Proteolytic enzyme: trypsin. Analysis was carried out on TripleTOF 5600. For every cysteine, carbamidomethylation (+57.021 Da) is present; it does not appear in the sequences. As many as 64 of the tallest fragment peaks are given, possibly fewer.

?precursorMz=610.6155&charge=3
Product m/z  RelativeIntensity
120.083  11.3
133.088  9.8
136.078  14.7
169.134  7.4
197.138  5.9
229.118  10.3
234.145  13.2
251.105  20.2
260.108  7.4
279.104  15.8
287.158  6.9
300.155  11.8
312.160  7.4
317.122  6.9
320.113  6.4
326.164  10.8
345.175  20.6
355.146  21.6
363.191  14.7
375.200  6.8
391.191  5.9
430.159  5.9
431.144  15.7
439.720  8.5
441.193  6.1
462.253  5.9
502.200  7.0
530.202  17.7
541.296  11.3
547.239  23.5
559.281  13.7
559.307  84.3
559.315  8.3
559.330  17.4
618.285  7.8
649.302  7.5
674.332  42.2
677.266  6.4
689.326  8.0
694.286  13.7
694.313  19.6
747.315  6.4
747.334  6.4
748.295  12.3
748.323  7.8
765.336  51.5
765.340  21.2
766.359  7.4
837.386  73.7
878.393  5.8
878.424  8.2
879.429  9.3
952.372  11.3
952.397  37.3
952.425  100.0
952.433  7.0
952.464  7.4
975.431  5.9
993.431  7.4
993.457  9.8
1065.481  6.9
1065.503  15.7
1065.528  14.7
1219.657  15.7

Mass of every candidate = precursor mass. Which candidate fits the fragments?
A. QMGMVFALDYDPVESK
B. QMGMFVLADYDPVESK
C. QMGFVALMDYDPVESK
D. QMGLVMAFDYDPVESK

Answer: A

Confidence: 99%
Labelled peaks:
120.083 → immonium F
136.078 → immonium Y
229.118 → internal LD
234.145 → y2
260.108 → b2
300.155 → internal ALD
317.122 → b3
345.175 → y3-H2O
363.191 → y3
430.159 → b4-H2O
431.144 → b4-NH3
462.253 → y4
530.202 → b5-NH3
541.296 → y5-H2O
547.239 → b5
559.307 → y5
674.332 → y6
677.266 → b6-NH3
694.313 → b6
747.334 → b7-H2O
748.323 → b7-NH3
765.340 → b7
837.386 → y7
878.424 → b8
952.425 → y8
975.431 → b9-H2O
993.457 → b9
1065.503 → y9